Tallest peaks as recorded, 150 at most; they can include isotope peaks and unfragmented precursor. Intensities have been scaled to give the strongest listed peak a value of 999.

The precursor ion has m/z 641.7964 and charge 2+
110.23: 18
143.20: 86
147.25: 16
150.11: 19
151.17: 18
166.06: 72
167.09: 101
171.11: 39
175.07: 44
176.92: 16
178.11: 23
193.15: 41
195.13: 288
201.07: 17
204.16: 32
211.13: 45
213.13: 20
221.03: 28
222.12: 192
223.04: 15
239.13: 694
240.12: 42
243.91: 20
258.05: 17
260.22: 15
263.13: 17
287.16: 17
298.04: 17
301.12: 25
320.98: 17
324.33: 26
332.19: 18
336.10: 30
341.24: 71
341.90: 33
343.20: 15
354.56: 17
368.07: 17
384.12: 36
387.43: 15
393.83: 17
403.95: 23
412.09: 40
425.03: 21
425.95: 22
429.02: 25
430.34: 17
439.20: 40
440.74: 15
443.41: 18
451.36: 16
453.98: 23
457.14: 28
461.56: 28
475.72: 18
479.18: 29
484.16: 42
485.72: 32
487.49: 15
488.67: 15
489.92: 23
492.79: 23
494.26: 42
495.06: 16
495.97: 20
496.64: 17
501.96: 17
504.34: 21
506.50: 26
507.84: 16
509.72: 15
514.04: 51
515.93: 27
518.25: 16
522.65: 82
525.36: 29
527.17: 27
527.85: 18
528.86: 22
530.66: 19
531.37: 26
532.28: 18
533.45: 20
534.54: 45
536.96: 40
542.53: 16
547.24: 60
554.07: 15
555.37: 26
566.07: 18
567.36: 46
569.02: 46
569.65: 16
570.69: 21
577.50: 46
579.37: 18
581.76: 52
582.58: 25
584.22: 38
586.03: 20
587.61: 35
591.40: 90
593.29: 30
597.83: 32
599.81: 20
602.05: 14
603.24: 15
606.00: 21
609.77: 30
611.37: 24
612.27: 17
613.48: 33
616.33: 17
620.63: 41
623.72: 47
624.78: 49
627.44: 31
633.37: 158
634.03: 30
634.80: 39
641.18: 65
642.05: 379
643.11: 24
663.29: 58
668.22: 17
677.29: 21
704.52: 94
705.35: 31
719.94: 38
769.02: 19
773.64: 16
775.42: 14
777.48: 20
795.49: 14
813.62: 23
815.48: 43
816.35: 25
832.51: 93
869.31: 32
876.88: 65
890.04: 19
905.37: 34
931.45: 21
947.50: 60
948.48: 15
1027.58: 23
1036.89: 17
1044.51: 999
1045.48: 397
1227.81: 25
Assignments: {"704.52": "y6", "832.51": "y7", "947.50": "y8", "1044.51": "y9", "522.65": "y9^2", "591.40": "y10^2", "239.13": "b2", "815.48": "y7-17", "222.12": "b2-17", "211.13": "a2", "705.35": "y6 iso1", "816.35": "y7-17 iso1", "948.48": "y8 iso1", "1045.48": "y9 iso1"}
Ranking:
* THPDQAPMTER, probability 0.99
Molecular formula: C52H83N17O19S | Error: +0.8 ppm | Share of listed intensity explained: 39%

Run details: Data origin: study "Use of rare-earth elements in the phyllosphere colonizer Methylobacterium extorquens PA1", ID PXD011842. The origin of the sample is Methylorubrum extorquens PA1. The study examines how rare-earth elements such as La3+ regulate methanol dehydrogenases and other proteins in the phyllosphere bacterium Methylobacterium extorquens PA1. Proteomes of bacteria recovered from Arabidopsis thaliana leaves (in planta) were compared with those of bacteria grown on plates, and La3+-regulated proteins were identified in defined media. Recorded for this sample: strain: PA1; material: bacterial cells. Digestion enzyme: trypsin. Spectra were recorded on Orbitrap Fusion using HCD fragmentation. Fragment tolerance: 0.5 m/z.